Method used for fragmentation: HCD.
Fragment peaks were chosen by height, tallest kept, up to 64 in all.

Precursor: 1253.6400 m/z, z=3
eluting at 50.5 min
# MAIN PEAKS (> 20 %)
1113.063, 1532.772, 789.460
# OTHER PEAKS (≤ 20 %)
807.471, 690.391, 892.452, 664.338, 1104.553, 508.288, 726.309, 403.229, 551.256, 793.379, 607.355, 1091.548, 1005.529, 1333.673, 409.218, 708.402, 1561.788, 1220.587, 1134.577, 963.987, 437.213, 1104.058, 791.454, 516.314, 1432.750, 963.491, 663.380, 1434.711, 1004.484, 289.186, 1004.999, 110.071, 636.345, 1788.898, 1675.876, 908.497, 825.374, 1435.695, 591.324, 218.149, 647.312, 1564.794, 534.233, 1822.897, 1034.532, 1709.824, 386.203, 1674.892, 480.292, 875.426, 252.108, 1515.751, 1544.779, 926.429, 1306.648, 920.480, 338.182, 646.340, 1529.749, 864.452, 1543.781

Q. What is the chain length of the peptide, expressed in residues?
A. Peptide length = 33 residues.

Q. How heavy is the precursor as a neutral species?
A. 3757.898 Da, from (m/z − 1.00728) × 3.

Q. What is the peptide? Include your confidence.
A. SAGHC[+57.0215]YKPHIQVRLGEHNIEVLEGNEQFINAAK, 0.99

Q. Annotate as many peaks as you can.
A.
110.071: imm(H)
218.149: y2
252.108: int HN
289.186: y3
386.203: y4-NH3
403.229: y4
437.213: int LGEH
516.314: y5
663.380: y6
920.480: y8
963.491: y17++
963.987: y17++ iso1
1034.532: y9
1091.548: y10
1104.058: y20-H2O++
1104.553: y20-NH3++
1113.063: y20++
1220.587: y11
1333.673: y12
1432.750: y13
1543.781: y14-H2O
1544.779: y14-NH3
1561.788: y14
1674.892: y15
1788.898: y16